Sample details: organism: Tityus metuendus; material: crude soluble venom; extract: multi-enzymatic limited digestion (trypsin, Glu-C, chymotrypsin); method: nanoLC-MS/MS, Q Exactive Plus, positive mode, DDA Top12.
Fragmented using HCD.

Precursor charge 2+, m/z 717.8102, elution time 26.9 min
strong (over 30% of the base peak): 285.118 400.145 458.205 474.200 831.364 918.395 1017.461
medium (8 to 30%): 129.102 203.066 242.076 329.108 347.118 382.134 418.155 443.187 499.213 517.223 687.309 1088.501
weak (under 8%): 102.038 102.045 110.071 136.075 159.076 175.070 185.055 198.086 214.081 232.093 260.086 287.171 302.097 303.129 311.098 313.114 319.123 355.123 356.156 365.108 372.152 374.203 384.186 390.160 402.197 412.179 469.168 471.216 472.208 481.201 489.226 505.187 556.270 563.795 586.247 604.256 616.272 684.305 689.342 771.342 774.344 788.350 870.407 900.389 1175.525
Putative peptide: DSGSAVSGSMLSAHE - 0.99
Modified residues: none | Elemental formula: C56H91N17O25S | Share of listed intensity explained: 72% | Neutral mass: 1433.606 Da
Peaks accounted for: 110.071 [Imm-H], 159.076 [SA internal], 175.070 [a2], 185.055 [b2-H2O], 203.066 [b2], 232.093 [a3], 242.076 [b3-H2O], 260.086 [b3], 285.118 [y2], 303.129 [SGSA internal], 319.123 [a4], 329.108 [b4-H2O], 347.118 [b4], 356.156 [y3], 390.160 [a5], 400.145 [b5-H2O], 418.155 [b5], 443.187 [y4], 489.226 [a6], 499.213 [b6-H2O], 517.223 [b6], 556.270 [y5], 586.247 [b7-H2O], 604.256 [b7], 687.309 [y6], 774.344 [y7], 831.364 [y8], 900.389 [y9-H2O], 918.395 [y9], 1017.461 [y10], 1088.501 [y11], 1175.525 [y12]